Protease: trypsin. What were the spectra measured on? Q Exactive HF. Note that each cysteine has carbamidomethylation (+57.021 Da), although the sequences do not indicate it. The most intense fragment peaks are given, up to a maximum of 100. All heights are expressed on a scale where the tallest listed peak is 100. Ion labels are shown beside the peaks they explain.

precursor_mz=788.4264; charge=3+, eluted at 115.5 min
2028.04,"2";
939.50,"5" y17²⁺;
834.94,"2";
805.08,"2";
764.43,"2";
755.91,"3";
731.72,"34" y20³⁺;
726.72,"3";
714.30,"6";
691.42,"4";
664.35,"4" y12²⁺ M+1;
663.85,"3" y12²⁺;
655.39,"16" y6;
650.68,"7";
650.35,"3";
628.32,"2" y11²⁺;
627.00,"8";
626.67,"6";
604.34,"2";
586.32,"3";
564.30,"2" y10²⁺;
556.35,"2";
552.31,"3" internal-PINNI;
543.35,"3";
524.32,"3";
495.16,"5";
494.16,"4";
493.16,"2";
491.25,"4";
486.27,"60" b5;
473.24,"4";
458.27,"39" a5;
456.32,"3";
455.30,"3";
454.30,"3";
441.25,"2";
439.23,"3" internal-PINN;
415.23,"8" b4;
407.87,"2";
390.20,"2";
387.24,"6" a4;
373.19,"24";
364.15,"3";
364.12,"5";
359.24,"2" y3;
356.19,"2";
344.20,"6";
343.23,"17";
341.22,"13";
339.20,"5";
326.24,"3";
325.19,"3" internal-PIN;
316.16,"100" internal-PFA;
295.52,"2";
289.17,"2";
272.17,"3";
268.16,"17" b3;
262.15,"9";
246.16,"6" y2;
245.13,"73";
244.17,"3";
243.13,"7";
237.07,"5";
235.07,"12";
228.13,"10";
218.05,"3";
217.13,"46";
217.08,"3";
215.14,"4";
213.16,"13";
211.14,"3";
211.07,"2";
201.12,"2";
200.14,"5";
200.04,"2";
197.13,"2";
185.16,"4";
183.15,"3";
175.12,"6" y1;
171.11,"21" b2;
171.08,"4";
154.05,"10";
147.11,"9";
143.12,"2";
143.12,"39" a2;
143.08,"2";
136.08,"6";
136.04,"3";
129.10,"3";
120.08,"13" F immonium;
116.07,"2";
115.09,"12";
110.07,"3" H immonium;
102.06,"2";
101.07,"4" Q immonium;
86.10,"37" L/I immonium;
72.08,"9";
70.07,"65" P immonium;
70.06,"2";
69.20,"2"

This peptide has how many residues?
It has 22 residues.

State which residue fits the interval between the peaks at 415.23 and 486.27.
The distance between the peaks is 71.04, which fits the residue mass of alanine (A), 71.04.

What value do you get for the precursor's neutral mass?
2362.257 Da, calculated as (m/z − 1.00728) × 3.

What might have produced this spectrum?
1. GLPFAPINNIAQTFSHPQAIAR [0.99]